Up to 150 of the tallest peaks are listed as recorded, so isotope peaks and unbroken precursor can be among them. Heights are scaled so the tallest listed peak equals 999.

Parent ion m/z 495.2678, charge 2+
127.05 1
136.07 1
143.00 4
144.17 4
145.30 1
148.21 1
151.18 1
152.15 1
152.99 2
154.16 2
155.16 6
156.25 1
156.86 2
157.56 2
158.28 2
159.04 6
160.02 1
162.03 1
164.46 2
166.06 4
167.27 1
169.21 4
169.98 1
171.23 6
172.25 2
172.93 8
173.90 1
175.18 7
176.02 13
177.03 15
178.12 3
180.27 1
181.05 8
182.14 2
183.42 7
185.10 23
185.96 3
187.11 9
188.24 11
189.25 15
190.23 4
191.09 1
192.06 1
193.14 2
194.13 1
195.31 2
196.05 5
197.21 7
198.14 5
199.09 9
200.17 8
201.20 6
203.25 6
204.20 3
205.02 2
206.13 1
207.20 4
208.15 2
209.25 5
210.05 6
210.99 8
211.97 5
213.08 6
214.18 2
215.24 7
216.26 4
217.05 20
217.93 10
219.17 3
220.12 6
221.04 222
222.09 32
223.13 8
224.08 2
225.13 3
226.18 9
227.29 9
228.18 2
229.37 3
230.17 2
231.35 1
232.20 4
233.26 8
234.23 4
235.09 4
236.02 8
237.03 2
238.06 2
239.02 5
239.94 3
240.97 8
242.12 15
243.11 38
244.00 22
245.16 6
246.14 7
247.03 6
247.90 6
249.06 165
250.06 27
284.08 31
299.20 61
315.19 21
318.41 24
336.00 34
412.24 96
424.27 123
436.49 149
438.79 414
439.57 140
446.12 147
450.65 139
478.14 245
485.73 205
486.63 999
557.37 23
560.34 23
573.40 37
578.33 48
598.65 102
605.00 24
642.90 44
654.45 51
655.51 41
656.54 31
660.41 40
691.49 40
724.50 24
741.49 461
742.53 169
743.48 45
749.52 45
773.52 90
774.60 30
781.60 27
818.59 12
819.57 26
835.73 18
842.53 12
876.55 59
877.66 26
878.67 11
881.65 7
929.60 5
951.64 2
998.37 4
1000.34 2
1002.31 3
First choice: TFSEILNR(+10) 0.98
PTMs: a heavy SILAC label on R8
Theoretical neutral mass: 988.5217 Da
Explained intensity: 44%
Protein: Cytoplasmic dynein 1 heavy chain 1 (DYNC1H1, Q14204)
Location: 873-880
Peak annotations:
y1: 185.10
y2: 299.20
y3: 412.24
y5: 654.45
y6: 741.49
b2: 249.06
b5: 578.33
b6: 691.49
y6-NH3: 724.50
b5-H2O: 560.34
a2: 221.04
p-H2O^2: 486.63
y6 isotope: 742.53

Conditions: Sample origin: Homo sapiens. The sample: strain: HEK293 Flp-In T-REx; material: GFP-Trap immunoprecipitate from whole-cell extract; treatment: doxycycline induction of GFP-tagged bait; time: 3 h induction; extract: SDS-PAGE gel slices, in-gel trypsin digest; mixed silac conditions: parental control cells (light), GFP-NHP2 (medium), GFP-GAR1 (heavy). Cleavage enzyme: trypsin. Spectra from LTQ Orbitrap Elite. Expect fragment mass errors of up to 0.5 m/z.